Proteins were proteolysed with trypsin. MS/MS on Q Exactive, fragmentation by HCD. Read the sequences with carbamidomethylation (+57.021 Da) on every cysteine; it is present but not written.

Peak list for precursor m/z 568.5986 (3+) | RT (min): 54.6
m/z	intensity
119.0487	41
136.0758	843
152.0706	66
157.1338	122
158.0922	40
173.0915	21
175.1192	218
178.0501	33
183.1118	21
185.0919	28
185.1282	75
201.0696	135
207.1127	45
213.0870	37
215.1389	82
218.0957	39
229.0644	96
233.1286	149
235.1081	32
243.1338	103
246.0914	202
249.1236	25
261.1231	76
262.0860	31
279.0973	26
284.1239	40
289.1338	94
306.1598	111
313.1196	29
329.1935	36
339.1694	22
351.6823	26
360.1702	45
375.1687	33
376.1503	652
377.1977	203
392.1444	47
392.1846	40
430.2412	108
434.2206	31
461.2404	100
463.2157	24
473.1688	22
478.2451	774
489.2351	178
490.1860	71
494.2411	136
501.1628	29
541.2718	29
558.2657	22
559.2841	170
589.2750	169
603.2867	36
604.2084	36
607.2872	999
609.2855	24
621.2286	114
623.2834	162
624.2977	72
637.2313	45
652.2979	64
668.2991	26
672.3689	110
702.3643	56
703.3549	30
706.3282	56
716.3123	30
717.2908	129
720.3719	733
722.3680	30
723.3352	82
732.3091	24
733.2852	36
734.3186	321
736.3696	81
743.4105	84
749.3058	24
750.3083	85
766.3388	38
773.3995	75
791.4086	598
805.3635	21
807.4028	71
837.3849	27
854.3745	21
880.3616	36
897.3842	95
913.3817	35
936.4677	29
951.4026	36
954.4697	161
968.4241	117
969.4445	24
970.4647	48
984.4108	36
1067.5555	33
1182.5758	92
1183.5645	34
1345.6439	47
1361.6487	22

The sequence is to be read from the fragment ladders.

Precursor m/z = 568.5986, charge = 3+, neutral mass = 1702.774 Da.

Stepping through the y ions from the C-terminus, beginning from water plus a proton (19.018):
y1 175.1192: +156.1014 = R
y2 306.1598: +131.0406 = M
y3 377.1977: +71.0379 = A
y4 478.2451: +101.0474 = T
y5 607.2872: +129.0421 = E
y6 720.3719: +113.0847 = L/I
y7 791.4086: +71.0367 = A
y8 954.4697: +163.0611 = Y
y9 1067.5555: +113.0858 = L/I
y10 1182.5758: +115.0203 = D
y11 1345.6439: +163.0681 = Y
Remaining mass between the last y ion and MH+: 358.14 = an unassigned stretch

b ladder, starting at 1.007 for a proton, read from the N-terminus:
b2 262.0860: +261.0787 = a gap that could be C(+57.02) + T, or M(+15.99) + N
b ion 637.2313: +375.1453 = an unassigned stretch
b ion 750.3083: +113.0770 = L/I
b ion 913.3817: +163.0734 = Y
b ion 984.4108: +71.0291 = A

Joining the ladders at b 262.0860 and y 1345.6439: 97.06 = P

So far the sequence reads (261.0787 Da)PYDLYALETAMR, with masses in place of the unread parts. Read L as L or I.

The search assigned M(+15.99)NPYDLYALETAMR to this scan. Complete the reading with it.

261.0787 Da is M(+15.99)N, whose residues add up to 261.078.
Peptide mass: 1702.769 Da (calculated).

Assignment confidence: high
Assigned peaks:
136.0758,immonium Y
157.1338,AL-CO internal
158.0922,y1-NH3
173.0915,TA internal
175.1192,y1
185.1282,AL internal
207.1127,YA-CO internal
215.1389,LE-CO internal
233.1286,PY-CO internal
235.1081,YA internal
243.1338,LE internal
261.1231,PY internal
262.0860,b2
279.0973,YD internal
289.1338,y2-NH3
306.1598,y2
351.6823,y6-H2O++
360.1702,y3-NH3
375.1687,NPY internal
376.1503,PYD internal
377.1977,y3
392.1846,YDL internal
463.2157,DLYA internal
478.2451,y4
489.2351,PYDL internal
589.2750,y5-H2O
607.2872,y5
637.2313,b5
652.2979,PYDLY internal
702.3643,y6-H2O
720.3719,y6
723.3352,PYDLYA internal
732.3091,b6-H2O
733.2852,b6-NH3
750.3083,b6
773.3995,y7-H2O
791.4086,y7
913.3817,b7
936.4677,y8-H2O
954.4697,y8
984.4108,b8
1067.5555,y9
1182.5758,y10
1345.6439,y11